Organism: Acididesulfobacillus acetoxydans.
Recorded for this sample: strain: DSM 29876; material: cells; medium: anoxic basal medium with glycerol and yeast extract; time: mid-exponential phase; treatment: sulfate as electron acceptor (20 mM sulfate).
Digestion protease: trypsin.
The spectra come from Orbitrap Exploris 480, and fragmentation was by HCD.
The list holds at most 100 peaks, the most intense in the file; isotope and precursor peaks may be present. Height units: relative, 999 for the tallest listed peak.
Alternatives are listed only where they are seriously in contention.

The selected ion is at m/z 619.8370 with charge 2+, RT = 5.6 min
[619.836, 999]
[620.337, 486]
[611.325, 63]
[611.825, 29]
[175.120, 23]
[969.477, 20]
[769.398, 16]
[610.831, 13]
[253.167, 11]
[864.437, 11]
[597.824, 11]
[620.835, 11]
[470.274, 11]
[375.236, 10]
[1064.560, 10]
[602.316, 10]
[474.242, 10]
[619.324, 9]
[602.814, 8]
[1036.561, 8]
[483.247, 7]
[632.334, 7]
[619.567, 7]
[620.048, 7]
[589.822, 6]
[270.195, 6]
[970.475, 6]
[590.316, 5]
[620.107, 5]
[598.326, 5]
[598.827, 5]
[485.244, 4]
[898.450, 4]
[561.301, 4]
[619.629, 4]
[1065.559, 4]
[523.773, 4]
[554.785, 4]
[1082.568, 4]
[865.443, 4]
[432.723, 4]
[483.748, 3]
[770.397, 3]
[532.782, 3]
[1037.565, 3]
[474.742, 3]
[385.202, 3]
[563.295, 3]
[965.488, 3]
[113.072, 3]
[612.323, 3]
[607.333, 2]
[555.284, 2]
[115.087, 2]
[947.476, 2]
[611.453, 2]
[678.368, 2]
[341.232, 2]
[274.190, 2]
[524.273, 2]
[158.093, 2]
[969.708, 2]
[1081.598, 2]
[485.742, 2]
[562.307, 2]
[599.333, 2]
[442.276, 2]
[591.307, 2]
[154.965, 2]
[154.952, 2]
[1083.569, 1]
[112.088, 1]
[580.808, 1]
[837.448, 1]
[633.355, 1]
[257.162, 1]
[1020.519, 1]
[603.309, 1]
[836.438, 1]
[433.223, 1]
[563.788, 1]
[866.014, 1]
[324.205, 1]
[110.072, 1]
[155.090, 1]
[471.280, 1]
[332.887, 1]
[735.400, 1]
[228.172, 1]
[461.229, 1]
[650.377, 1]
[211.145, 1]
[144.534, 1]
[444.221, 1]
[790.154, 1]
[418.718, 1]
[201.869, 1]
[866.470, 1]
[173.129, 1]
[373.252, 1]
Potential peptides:
- LRAEHAGETVR, 0.99
PTMs: none | Chemical formula: C51H87N19O17 | Calculated mass: 1237.6527 Da | Precursor mass error: +5.4 ppm | Backbone bonds with an ion: 10 of 10 | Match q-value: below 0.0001 | Source protein: Aspartate--tRNA(Asp/Asn) ligase (aspS, A0A8S0WGA1) | Location: 13-23 | Species: Acididesulfobacillus acetoxydans | Measured neutral mass: 1237.659 Da
Matched peaks: precursor²⁺ = 619.836, precursor²⁺ iso1 = 620.337, precursor-NH3²⁺ = 611.325, precursor-NH3²⁺ iso1 = 611.825, y1 = 175.120, y9 = 969.477, y7 = 769.398, precursor-H2O²⁺ = 610.831, b2-NH3 = 253.167, b8 = 864.437, precursor²⁺ iso2 = 620.835, b4 = 470.274, y3 = 375.236, b10 = 1064.560, b9-H2O²⁺ = 474.242, a10 = 1036.561, b9²⁺ = 483.247, y6 = 632.334, b2 = 270.195, y9 iso1 = 970.475, b5-NH3 = 590.316, y9²⁺ = 485.244, y8 = 898.450, y5 = 561.301, b10 iso1 = 1065.559, b10-H2O²⁺ = 523.773, y10-NH3²⁺ = 554.785, b8 iso1 = 865.443, b8²⁺ = 432.723, b9²⁺ iso1 = 483.748, y7 iso1 = 770.397, b10²⁺ = 532.782, a10 iso1 = 1037.565, b9-H2O²⁺ iso1 = 474.742, y7²⁺ = 385.202, y10²⁺ = 563.295, b9 = 965.488, precursor-NH3²⁺ iso2 = 612.323, b5 = 607.333, y10-NH3²⁺ iso1 = 555.284, b9-H2O = 947.476, b6 = 678.368, b3 = 341.232, y2 = 274.190, b10-H2O²⁺ iso1 = 524.273, y1-NH3 = 158.093, y9²⁺ iso1 = 485.742, y5 iso1 = 562.307, a4 = 442.276, immonium R-NH3 = 112.088, a8 iso1 = 837.448, y2-NH3 = 257.162, a8 = 836.438, b8²⁺ iso1 = 433.223, b3-NH3 = 324.205, immonium H = 110.072, b4 iso1 = 471.280, b7 = 735.400, a6 = 650.377